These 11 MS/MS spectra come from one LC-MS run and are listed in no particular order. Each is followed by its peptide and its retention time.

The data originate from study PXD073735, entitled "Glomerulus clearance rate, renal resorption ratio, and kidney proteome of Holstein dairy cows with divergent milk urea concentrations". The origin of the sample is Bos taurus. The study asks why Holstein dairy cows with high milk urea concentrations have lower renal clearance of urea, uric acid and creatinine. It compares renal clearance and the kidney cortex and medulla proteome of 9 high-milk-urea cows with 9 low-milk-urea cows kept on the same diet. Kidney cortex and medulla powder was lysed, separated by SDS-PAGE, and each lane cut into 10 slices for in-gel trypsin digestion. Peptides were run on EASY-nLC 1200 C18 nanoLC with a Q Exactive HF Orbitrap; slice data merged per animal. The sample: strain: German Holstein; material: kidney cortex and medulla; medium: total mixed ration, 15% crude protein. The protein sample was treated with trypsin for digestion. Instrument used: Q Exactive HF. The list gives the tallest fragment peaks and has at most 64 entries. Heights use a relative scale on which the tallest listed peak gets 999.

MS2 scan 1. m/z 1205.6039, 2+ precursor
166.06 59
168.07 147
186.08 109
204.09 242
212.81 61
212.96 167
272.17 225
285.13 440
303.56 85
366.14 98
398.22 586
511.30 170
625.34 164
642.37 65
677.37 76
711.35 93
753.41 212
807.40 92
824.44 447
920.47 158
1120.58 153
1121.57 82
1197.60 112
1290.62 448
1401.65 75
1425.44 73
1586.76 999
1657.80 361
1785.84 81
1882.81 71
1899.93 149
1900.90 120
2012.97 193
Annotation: 272.17 -> y2+, 285.13 -> b2+, 398.22 -> b3+, 511.30 -> b4+, 625.34 -> b5+, 753.41 -> b6+, 824.44 -> b7+, 920.47 -> y7+, 1120.58 -> b10+, 1290.62 -> y11+, 1401.65 -> y12-NH3+, 1586.76 -> y14+, 1657.80 -> y15+, 1785.84 -> y16+, 2012.97 -> y18+
Possible identities:
  FHILNQAPAQPASDMFQLEPR	0.99
Recorded at 80.5 min

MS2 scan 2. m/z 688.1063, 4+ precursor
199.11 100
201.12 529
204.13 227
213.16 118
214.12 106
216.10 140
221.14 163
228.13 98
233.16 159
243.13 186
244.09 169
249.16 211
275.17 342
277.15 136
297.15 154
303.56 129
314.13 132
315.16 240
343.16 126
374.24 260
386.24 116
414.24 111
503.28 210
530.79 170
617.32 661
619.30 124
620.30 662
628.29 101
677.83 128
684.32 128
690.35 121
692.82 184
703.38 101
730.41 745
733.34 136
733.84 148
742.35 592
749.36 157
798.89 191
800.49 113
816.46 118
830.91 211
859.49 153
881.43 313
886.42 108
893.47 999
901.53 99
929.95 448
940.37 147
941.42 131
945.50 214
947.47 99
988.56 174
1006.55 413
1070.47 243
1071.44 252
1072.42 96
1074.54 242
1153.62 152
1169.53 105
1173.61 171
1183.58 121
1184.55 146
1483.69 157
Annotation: 201.12 -> b2+, 204.13 -> y2+, 214.12 -> int. NV, 216.10 -> int. TN, 228.13 -> int. LN, 243.13 -> int. LE, 244.09 -> int. NE, 249.16 -> int. LY-CO, 275.17 -> y3+, 277.15 -> int. LY, 297.15 -> b3-H2O+, 315.16 -> b3+, 343.16 -> int. NEV, 374.24 -> y4+, 414.24 -> b4+, 503.28 -> y5+, 617.32 -> y6+, 677.83 -> b14++, 730.41 -> y7+, 733.34 -> b15-H2O++, 733.84 -> b15-NH3++, 742.35 -> b15++, 798.89 -> b16++, 893.47 -> y8+, 1006.55 -> y9+, 1153.62 -> y10+, 1483.69 -> b15+
Possible identities:
  VTNVGDGTTHSTALELFLYLNEVAGK	0.99
Recorded at 85.4 min

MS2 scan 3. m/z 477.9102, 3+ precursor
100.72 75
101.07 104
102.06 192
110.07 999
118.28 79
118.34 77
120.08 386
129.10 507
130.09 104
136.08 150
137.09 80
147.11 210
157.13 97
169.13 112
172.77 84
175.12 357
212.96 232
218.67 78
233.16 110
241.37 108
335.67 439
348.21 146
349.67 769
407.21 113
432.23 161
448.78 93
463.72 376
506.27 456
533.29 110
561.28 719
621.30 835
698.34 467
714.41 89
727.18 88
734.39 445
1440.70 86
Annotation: 101.07 -> Imm-Q, 102.06 -> Imm-E, 110.07 -> Imm-H, 120.08 -> Imm-F, 175.12 -> y1+, 349.67 -> b5++, 407.21 -> y3+, 432.23 -> b3+, 463.72 -> b7++, 506.27 -> y4+, 533.29 -> a4+, 561.28 -> b4+, 621.30 -> y5+, 698.34 -> b5+, 734.39 -> y6+
Possible identities:
  RQFEHLDVTMR	0.99
Recorded at 45.8 min

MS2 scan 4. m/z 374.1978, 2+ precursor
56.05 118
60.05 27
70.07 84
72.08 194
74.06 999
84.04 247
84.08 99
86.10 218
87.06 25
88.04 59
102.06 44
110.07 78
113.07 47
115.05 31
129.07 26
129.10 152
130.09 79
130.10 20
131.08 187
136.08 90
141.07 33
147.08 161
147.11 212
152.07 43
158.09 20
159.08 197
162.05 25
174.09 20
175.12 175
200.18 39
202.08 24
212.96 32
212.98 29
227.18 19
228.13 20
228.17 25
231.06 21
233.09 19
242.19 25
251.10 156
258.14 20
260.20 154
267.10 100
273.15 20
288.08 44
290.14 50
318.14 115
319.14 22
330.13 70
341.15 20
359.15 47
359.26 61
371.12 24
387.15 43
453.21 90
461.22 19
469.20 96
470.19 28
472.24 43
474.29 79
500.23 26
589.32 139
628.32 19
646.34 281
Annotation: 72.08 -> Imm-V, 74.06 -> a1+, 84.08 -> Imm-K-NH3, 86.10 -> Imm-L/I, 88.04 -> Imm-D, 129.10 -> y1-H2O+, 130.09 -> y1-NH3+, 131.08 -> a2+, 141.07 -> b2-H2O+, 147.11 -> y1+, 159.08 -> b2+, 242.19 -> y2-H2O+, 260.20 -> y2+, 330.13 -> int. DVD, 387.15 -> int. GDVD, 474.29 -> y4+, 589.32 -> y5+, 646.34 -> y6+
Possible identities:
  TGDVDLK	0.95
Recorded at 18.8 min

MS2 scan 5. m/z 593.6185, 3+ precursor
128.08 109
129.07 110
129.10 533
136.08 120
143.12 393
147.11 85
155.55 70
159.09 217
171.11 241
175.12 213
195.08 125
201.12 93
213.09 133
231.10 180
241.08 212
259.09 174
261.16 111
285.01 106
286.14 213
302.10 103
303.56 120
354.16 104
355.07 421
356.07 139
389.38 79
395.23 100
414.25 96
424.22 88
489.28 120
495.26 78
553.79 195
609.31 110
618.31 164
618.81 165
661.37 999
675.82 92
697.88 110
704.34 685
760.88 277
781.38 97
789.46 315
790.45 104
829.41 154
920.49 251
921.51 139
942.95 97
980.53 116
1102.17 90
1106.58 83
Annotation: 143.12 -> int. LG-CO, 159.09 -> Imm-W, 171.11 -> int. LG, 175.12 -> y1+, 231.10 -> a2+, 241.08 -> b2-H2O+, 259.09 -> b2+, 261.16 -> int. LF, 286.14 -> int. LGD, 354.16 -> b3-H2O+, 395.23 -> y6++, 553.79 -> y8++, 609.31 -> y9-H2O++, 618.31 -> y9++, 618.81 -> y9++ M+1, 661.37 -> y5+, 675.82 -> y10++, 704.34 -> y11++, 760.88 -> y12++, 789.46 -> y6+, 920.49 -> y7+, 1106.58 -> y8+
Possible identities:
  EELGDEWMKPELFR	0.99
Recorded at 79.7 min

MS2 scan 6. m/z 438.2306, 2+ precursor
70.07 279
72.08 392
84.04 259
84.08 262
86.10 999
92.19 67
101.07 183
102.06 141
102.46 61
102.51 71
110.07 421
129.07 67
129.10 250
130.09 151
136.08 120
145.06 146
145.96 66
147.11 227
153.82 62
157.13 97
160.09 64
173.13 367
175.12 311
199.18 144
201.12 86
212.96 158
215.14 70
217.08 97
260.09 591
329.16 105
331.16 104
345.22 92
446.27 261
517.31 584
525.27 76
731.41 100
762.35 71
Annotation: 72.08 -> Imm-V, 86.10 -> Imm-L/I, 145.06 -> b2+, 175.12 -> y1+, 260.09 -> b3+, 345.22 -> y3+, 446.27 -> y4+, 517.31 -> y5+, 731.41 -> y7+
Possible identities:
  SGDVATGLR	0.99
Recorded at 23.5 min

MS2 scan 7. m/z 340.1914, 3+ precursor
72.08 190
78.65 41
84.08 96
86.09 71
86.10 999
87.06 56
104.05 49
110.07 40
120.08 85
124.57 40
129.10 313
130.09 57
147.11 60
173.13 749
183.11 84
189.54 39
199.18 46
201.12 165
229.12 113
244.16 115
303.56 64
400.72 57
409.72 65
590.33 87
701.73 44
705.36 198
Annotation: 84.08 -> Imm-K-NH3, 86.10 -> Imm-L/I, 104.05 -> Imm-M, 129.10 -> y1-H2O+, 130.09 -> y1-NH3+, 147.11 -> y1+, 173.13 -> a2+, 183.11 -> b2-H2O+, 201.12 -> b2+, 229.12 -> int. ID, 244.16 -> y2+, 400.72 -> y7-H2O++, 409.72 -> y7++, 590.33 -> y5+, 705.36 -> y6+
Possible identities:
  SIIDSMKPK	0.99
Recorded at 42.4 min

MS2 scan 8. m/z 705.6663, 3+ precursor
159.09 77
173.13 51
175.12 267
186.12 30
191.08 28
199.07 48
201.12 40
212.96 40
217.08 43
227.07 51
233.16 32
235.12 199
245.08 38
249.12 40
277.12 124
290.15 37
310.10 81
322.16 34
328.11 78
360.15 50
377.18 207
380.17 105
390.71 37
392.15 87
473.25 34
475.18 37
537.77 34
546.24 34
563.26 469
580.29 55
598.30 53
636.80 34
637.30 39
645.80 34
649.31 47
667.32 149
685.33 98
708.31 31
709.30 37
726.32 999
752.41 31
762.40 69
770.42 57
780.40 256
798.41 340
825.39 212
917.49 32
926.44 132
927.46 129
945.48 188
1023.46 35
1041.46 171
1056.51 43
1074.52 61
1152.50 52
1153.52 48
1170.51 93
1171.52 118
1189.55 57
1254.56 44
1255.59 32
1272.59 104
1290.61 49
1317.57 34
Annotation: 159.09 -> Imm-W, 173.13 -> int. SI-CO, 175.12 -> y1+, 199.07 -> int. DT-H2O, 201.12 -> int. SI, 217.08 -> int. DT, 227.07 -> int. ED-H2O, 235.12 -> b2+, 245.08 -> int. ED, 249.12 -> int. FE-CO, 277.12 -> int. FE, 290.15 -> y2+, 360.15 -> y3-NH3+, 377.18 -> y3+, 380.17 -> b3-H2O+, 390.71 -> b7-H2O++, 392.15 -> int. FED, 473.25 -> b8++, 537.77 -> b9++, 563.26 -> y4+, 580.29 -> b5-H2O+, 598.30 -> b5+, 636.80 -> b11-H2O++, 637.30 -> b11-H2O++ M+1, 645.80 -> b11++, 667.32 -> b6-H2O+, 685.33 -> b6+, 708.31 -> y5-H2O+, 709.30 -> y5-NH3+, 726.32 -> y5+, 770.42 -> a7+, 780.40 -> b7-H2O+, 798.41 -> b7+, 825.39 -> y6+, 917.49 -> a8+, 926.44 -> y7+, 945.48 -> b8+, 1023.46 -> y8-H2O+, 1041.46 -> y8+, 1056.51 -> b9-H2O+, 1074.52 -> b9+, 1152.50 -> y9-H2O+, 1170.51 -> y9+, 1171.52 -> y9+ M+1, 1189.55 -> b10+, 1272.59 -> b11-H2O+, 1290.61 -> b11+, 1317.57 -> y10+
Possible identities:
  HPYSISLFEDTVYWSDR	0.99
Recorded at 83.1 min

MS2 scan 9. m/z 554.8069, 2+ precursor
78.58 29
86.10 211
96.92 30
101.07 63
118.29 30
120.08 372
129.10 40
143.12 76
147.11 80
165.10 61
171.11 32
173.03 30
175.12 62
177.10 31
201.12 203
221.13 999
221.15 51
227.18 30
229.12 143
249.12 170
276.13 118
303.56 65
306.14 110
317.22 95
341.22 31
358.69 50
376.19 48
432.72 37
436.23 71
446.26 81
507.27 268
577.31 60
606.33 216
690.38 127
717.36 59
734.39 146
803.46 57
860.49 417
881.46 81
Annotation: 86.10 -> Imm-L/I, 120.08 -> Imm-F, 129.10 -> y1-H2O+, 143.12 -> int. GL-CO, 147.11 -> y1+, 171.11 -> int. GL, 221.13 -> a2+, 227.18 -> int. LL, 249.12 -> b2+, 306.14 -> b3+, 317.22 -> y3+, 446.26 -> y4+, 577.31 -> y5+, 690.38 -> y6+, 803.46 -> y7+, 860.49 -> y8+
Possible identities:
  TFGLLMEGLK	0.99
Looks chimeric with: DLFQVAFNR (2+), giving 175.12 -> y1+, 229.12 -> b2+, 436.23 -> y3+, 507.27 -> y4+, 606.33 -> y5+, 734.39 -> y6+, 881.46 -> y7+
Recorded at 75.3 min

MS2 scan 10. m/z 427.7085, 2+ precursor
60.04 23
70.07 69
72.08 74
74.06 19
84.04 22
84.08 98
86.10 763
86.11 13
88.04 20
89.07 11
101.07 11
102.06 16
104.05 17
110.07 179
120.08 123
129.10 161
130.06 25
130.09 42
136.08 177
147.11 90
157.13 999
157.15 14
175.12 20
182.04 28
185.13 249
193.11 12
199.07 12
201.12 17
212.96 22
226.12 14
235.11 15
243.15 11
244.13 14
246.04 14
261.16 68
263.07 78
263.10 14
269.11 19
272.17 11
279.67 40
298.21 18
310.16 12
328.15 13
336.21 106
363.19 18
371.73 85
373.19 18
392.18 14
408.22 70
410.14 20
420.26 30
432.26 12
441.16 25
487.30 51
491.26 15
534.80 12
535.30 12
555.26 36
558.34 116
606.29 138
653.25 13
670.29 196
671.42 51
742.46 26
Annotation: 84.08 -> Imm-K-NH3, 86.10 -> Imm-L/I, 88.04 -> Imm-D, 104.05 -> Imm-M, 120.08 -> Imm-F, 129.10 -> y1-H2O+, 130.09 -> y1-NH3+, 147.11 -> y1+, 157.13 -> a2+, 185.13 -> b2+, 243.15 -> y2-H2O+, 244.13 -> y2-NH3+, 261.16 -> y2+, 263.07 -> int. DM(ox), 408.22 -> y3+, 410.14 -> int. DM(ox)F, 491.26 -> y4-CH4SO+, 555.26 -> y4+, 606.29 -> y5-CH4SO+, 670.29 -> y5+
Possible identities:
  AIDM(ox)FNK	0.99
Recorded at 25.7 min

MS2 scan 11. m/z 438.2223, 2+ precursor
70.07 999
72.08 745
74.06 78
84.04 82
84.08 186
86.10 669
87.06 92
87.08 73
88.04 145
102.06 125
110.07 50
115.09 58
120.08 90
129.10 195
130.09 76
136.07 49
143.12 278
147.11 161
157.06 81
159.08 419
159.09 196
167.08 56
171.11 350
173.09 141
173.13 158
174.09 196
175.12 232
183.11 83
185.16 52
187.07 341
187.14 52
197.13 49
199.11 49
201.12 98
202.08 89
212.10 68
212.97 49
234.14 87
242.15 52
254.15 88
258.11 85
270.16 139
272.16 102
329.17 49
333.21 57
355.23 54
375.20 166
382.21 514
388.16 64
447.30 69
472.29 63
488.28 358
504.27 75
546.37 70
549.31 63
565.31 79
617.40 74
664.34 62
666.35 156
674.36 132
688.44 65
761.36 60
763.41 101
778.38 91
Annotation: 84.04 -> Imm-E-H2O, 86.10 -> Imm-L/I, 87.06 -> a1+, 102.06 -> Imm-E, 159.09 -> Imm-W, 174.09 -> a2+, 175.12 -> y1+, 202.08 -> b2+, 329.17 -> y5-NH3++, 375.20 -> y3+, 388.16 -> b3+, 488.28 -> y4+, 674.36 -> y5+
Possible identities:
  NSWLAER	0.90
Recorded at 36.7 min